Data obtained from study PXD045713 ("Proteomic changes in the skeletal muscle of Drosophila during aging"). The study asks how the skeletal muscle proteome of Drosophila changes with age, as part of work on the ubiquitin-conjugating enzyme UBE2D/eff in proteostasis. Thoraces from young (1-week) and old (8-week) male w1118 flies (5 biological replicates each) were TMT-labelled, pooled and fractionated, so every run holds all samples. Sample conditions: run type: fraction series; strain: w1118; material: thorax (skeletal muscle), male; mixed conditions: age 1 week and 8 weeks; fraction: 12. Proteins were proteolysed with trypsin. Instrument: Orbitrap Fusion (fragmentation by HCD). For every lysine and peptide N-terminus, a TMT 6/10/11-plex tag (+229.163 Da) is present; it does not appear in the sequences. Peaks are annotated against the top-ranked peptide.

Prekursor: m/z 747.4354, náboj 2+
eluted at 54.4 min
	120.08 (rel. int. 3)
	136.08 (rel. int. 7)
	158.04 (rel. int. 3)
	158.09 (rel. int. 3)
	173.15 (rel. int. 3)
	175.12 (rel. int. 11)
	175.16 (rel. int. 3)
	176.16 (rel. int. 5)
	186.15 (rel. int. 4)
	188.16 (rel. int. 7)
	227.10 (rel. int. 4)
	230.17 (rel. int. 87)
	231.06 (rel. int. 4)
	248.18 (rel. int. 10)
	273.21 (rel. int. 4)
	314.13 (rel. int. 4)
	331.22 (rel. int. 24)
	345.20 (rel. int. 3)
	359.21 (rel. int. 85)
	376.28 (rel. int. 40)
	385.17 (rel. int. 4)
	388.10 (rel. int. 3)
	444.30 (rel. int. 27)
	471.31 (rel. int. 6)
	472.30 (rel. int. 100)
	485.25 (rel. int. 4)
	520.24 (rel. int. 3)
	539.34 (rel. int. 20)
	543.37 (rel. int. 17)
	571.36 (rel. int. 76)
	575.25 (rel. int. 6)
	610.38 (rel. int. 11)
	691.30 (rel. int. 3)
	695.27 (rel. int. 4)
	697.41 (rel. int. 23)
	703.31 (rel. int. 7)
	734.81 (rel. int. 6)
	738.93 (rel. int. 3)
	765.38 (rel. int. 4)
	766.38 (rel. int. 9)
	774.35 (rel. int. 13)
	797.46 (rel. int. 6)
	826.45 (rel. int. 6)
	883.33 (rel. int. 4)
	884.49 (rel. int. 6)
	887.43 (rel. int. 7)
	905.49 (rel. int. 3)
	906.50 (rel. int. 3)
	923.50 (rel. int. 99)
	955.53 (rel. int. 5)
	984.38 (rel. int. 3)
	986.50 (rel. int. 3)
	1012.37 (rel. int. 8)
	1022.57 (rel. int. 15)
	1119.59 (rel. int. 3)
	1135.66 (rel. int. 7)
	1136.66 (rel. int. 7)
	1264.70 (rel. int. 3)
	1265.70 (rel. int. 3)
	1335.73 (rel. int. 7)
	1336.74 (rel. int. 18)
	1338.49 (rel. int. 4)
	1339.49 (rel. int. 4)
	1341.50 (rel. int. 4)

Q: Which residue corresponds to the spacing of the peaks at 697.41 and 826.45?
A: Subtraction gives 129.04, which matches the residue mass of glutamate (E) (129.04).

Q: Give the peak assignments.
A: immonium Y at 136.08; int. PE at 227.10; cleaved tag at 230.17; int. PES at 314.13; a1 at 331.22; b1 at 359.21; y1 at 376.28; int. PESA at 385.17; a2 at 444.30; b2 at 472.30; y2 at 539.34; a3 at 543.37; b3 at 571.36; y3 at 610.38; y4 at 697.41; b5 at 797.46; y5 at 826.45; b6 at 884.49; y6-H2O at 905.49; y6-H2O isotope at 906.50; y6 at 923.50; b7 at 955.53; y7 at 1022.57; y8 at 1135.66; y8 isotope at 1136.66

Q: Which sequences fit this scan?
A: EIVPESAYK
Est. probability: 99%

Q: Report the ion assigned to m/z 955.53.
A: Ion: b7. m/z: 955.53. Corresponds to the first 7 residues (EIVPESA), charge 1+.

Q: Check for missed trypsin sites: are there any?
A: No missed sites.

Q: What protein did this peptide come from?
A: LD36945p (Dmel\CG16812, Q9VK18), residues 316 to 324.

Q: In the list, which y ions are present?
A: y1, y2, y3, y4, y5, y6, y7 and y8.